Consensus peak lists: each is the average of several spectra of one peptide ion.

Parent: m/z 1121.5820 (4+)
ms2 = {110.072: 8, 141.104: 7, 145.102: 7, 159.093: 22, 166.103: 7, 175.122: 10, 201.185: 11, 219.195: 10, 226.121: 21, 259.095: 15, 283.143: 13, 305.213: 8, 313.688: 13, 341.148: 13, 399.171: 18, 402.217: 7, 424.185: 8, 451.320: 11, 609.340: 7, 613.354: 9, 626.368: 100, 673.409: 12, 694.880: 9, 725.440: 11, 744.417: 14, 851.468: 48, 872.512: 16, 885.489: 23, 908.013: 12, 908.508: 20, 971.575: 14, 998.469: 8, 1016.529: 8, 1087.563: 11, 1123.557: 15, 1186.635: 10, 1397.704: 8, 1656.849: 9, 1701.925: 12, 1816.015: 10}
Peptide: (+304.21)-PAGRPLVDDYVVDIPQNTWIEQPWDM(+15.99)GVVFVPPISGR 85%
Residues whose order the peaks leave open: P1-D9, V12-D13, P15-V28, P32-G36
Labelled peaks: y(1) at 175.122, y(6) at 626.368, y(6) 2+ at 313.688, y(7) at 725.440, y(8) at 872.512, y(9) at 971.575, b(9) 2+ at 613.354, b(10) 2+ at 694.880, b(11) 2+ at 744.417, b(13) at 1701.925, b(13) 2+ at 851.468, b(14) 2+ at 908.013, y(6)-NH3 at 609.340, int PQ at 226.121, int PWD at 399.171, W immonium at 159.093, whole tag at 305.213, b(14) 2+ iso1 at 908.508

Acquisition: The sample under study is from Escherichia coli. Peptides were fragmented with HCD.